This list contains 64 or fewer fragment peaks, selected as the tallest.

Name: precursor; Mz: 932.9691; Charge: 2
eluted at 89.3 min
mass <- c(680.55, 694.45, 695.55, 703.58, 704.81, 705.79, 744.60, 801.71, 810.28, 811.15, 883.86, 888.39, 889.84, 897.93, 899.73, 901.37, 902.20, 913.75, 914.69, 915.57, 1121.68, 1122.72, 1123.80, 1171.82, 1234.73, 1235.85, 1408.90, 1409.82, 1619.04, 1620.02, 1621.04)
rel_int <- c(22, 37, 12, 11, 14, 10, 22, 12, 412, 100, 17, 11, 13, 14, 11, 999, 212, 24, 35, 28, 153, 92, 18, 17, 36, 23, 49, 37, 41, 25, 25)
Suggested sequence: VM[Oxidation]PIC[Propionamide]LPSKDYAEVGR
Estimated confidence: low
Alternative assignments: none found
Measured neutral mass: 1863.924 Da
Annotated peaks:
mz,ion
694.45,y6
1121.68,y10
1234.73,y11
1408.90,y12
1619.04,y14
810.28,y14++
744.60,b6
1171.82,b10
695.55,y6 M+1
1122.72,y10 M+1
1235.85,y11 M+1
1409.82,y12 M+1
1620.02,y14 M+1

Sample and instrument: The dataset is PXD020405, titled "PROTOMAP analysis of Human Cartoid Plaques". The biological source of the sample is Homo sapiens. Recorded for this sample: material: carotid atherosclerotic plaque tissue; clinical group: carotid atherosclerosis; method: SDS-PAGE in-gel tryptic digest, label-free LC-MS/MS; fraction: gel band 13. Digested with trypsin. Fragmentation mode: CID. Fragments were measured at unit resolution, so match them within 0.5 m/z.